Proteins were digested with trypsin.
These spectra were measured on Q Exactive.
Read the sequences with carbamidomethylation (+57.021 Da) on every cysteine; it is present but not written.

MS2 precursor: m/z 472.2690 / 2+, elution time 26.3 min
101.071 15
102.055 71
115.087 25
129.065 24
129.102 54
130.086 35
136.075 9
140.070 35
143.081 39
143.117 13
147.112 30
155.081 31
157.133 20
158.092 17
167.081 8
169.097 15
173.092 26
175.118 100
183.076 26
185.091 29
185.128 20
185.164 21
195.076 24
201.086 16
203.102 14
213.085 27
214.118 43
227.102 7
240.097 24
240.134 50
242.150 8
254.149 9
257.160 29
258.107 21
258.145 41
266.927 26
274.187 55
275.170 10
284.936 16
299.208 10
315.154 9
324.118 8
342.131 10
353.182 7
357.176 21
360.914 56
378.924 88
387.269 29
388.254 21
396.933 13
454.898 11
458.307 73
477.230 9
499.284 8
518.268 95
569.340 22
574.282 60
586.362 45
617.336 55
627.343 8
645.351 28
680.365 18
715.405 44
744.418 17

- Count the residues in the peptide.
  Number of residues: 10.

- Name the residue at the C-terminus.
  That is arginine (R).

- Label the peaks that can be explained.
  101.071 is immonium Q, 115.087 is a2, 143.081 is b2, 158.092 is y1-NH3, 175.118 is y1, 214.118 is b3, 518.268 is y5, 617.336 is y6

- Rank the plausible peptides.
  AAALVSGAQR 98%

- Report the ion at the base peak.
  Identity of m/z 175.118: y1 - the last residue (R), charge 1+.

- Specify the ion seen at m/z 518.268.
  m/z: 518.268 | Ion: y5 | Description: the last 5 residues (SGAQR), charge 1+

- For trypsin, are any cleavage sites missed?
  Count: 0.